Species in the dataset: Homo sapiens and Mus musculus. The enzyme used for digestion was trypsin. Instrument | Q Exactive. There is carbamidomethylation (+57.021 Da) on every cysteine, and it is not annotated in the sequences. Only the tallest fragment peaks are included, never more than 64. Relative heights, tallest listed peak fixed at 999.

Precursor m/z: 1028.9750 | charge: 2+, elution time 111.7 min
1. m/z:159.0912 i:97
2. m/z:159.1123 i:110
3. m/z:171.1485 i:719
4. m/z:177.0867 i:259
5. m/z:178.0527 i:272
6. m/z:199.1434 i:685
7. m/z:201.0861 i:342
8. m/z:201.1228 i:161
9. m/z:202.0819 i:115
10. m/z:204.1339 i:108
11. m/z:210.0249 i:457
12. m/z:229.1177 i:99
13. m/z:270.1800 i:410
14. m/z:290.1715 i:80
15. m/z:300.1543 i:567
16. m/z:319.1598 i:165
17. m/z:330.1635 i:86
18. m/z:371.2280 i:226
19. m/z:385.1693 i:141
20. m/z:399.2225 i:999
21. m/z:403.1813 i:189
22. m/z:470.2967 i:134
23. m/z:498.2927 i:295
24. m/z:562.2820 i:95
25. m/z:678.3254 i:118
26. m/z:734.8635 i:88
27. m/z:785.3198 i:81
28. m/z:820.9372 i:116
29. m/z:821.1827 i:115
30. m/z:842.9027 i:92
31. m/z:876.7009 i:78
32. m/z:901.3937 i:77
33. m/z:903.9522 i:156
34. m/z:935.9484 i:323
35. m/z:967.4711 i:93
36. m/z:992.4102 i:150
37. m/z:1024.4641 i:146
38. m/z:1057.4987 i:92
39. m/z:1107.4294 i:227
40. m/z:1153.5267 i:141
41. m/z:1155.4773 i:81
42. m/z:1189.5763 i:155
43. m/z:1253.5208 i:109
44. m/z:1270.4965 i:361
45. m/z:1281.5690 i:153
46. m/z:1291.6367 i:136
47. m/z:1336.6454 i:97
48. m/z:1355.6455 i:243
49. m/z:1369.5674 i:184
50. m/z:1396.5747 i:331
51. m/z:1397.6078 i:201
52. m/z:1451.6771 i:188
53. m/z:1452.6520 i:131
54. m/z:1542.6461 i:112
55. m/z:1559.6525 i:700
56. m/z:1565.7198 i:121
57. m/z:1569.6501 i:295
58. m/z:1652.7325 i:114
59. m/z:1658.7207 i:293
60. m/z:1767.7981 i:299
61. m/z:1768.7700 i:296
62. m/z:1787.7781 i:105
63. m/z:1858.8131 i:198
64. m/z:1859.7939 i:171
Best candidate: VVAEVYDQERFDNSDLSA
Conf.: 0.99
Calculated mass: 2055.9385 Da
Mass error: -1.5 ppm
Backbone bonds with an ion: 15 of 17
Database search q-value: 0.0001
Neutral mass: 2055.935 Da
Order not shown by the fragments: S17-A18
Labelled peaks:
171.1485 a2
177.0867 y2
199.1434 b2
201.0861 internal-AE
201.1228 internal-LS
202.0819 internal-NS
229.1177 internal-EV
270.1800 b3
290.1715 y3
300.1543 internal-VAE
371.2280 a4
399.2225 b4
403.1813 internal-SDLS
470.2967 a5
498.2927 b5
1024.4641 y9
1153.5267 y10
1189.5763 b10
1281.5690 y11
1336.6454 b11
1396.5747 y12
1451.6771 b12
1542.6461 y13-NH3
1559.6525 y13
1565.7198 b13
1652.7325 b14
1658.7207 y14
1767.7981 b15
1787.7781 y15
1858.8131 y16